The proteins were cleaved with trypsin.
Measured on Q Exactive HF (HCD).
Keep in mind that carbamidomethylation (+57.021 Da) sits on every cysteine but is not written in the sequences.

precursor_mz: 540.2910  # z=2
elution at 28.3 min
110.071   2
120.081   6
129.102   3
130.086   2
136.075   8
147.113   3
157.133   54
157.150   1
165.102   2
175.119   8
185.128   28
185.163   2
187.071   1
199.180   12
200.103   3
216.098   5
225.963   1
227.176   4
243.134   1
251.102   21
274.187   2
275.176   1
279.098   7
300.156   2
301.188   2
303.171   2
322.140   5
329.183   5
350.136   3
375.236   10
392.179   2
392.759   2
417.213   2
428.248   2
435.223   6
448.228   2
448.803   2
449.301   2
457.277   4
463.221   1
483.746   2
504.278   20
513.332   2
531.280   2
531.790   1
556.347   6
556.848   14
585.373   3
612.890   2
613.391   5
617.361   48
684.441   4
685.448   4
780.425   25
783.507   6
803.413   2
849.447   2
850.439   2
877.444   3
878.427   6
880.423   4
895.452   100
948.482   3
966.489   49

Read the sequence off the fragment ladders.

The precursor m/z of 540.2910 at charge 2+ translates to a neutral mass of 1078.567 Da.

y ions, from the C-terminus, starting at water plus a proton (19.018):
y1 175.119: +156.101 = R
y2 274.187: +99.068 = V
y3 375.236: +101.049 = T
y4 504.278: +129.042 = E
y5 617.361: +113.083 = L/I
y6 780.425: +163.064 = Y
y7 895.452: +115.027 = perhaps D
y8 966.489: +71.037 = A
From the last y ion up to MH+: 113.09 = L/I

Stepping through the b ions from the N-terminus, beginning from a proton (1.007):
b2 185.128: +184.121 = a gap, perhaps A + L/I
b3 300.156: +115.028 = perhaps D
b4 463.221: +163.065 = Y

Reading, N- to C-terminus: LA(115.028 Da)YLETVR (unresolved stretches are given as masses). Mass does not tell L from I, so L stands for either.

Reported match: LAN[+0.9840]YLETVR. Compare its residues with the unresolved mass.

115.028 Da is N[+0.9840], whose residues add up to 115.027.
Total: 1078.566 Da calculated, 1078.567 Da from the precursor.

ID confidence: 0.99
Matched peaks: {"136.075": "Y immonium", "157.133": "a2", "175.119": "y1", "185.128": "b2", "187.071": "AN[+0.9840] internal", "243.134": "LE internal", "251.102": "N[+0.9840]Y-28 internal", "274.187": "y2", "279.098": "N[+0.9840]Y internal", "300.156": "b3", "350.136": "AN[+0.9840]Y internal", "375.236": "y3", "392.179": "N[+0.9840]YL internal", "435.223": "a4", "448.228": "y7(2+)", "463.221": "b4", "483.746": "y8(2+)", "504.278": "y4", "531.280": "prec-18(2+)", "617.361": "y5", "780.425": "y6", "877.444": "y7-18", "878.427": "y7-17", "895.452": "y7", "948.482": "y8-18", "966.489": "y8"}